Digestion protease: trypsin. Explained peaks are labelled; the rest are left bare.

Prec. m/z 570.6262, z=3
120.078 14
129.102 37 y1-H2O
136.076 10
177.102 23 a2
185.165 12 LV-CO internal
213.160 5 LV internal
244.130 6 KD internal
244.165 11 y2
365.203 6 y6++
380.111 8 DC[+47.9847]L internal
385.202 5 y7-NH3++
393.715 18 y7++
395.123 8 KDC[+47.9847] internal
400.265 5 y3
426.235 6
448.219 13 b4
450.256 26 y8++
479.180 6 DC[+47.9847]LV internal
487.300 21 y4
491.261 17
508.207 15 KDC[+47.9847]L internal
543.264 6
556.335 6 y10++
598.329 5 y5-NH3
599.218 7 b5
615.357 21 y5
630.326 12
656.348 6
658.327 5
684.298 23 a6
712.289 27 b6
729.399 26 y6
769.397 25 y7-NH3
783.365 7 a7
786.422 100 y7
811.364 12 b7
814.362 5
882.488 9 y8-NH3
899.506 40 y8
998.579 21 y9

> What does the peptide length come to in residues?
Length: 15 residues.

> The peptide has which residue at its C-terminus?
Lysine, K.

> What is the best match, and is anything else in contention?
GFKDC[+47.9847]LVIGNQSRPK, high, 90%